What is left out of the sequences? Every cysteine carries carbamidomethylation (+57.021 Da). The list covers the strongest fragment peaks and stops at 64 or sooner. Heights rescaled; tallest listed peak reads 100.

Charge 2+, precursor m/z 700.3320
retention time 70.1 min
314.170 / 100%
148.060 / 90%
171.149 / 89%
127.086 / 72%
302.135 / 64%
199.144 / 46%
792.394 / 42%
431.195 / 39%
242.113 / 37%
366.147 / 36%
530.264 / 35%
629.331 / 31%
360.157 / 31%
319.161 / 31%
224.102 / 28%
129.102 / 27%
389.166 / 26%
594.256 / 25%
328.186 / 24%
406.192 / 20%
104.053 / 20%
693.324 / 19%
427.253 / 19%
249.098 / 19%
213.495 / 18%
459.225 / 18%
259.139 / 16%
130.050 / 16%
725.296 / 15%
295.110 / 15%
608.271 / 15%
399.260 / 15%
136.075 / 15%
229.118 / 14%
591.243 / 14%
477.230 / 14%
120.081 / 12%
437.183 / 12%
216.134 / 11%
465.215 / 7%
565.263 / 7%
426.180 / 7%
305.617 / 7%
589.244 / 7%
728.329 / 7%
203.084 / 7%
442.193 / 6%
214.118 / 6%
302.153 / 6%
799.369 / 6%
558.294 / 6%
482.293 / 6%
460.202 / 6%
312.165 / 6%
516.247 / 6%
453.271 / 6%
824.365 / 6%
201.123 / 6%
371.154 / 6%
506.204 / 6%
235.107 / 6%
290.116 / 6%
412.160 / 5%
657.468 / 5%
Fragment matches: 104.053 = immonium M; 130.050 = y1-H2O; 136.075 = immonium Y; 148.060 = y1; 171.149 = a2; 199.144 = b2; 201.123 = internal DL-CO; 203.084 = internal MA; 229.118 = internal DL; 235.107 = internal AY; 259.139 = internal SK[Carbamyl]; 290.116 = internal MAS; 295.110 = internal YM; 302.135 = y2-NH3; 314.170 = b3; 319.161 = y2; 328.186 = internal VDL; 360.157 = internal DLM; 366.147 = internal MAY; 389.166 = y3-NH3; 399.260 = a4; 406.192 = y3; 427.253 = b4; 431.195 = internal DLMA; 437.183 = internal AYMA; 459.225 = internal VDLM; 460.202 = y4-NH3; 477.230 = y4; 558.294 = b5; 591.243 = y5-NH3; 608.271 = y5; 629.331 = b6; 792.394 = b7; 824.365 = y7-H2O
Putative peptide: VVDLMAYMASK[Carbamyl]E, strong
Share of listed intensity explained: 68%
Bond coverage: 10 of 11
Observed mass: 1398.649 Da

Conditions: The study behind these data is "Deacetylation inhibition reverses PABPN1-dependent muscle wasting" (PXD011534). The origin of the sample is Mus musculus. The sample: genotype: PABPN1 knockdown (shRNA); extract: acetyl-lysine peptide enrichment. Protein cleavage by trypsin. Mass spectrometer used: Q Exactive.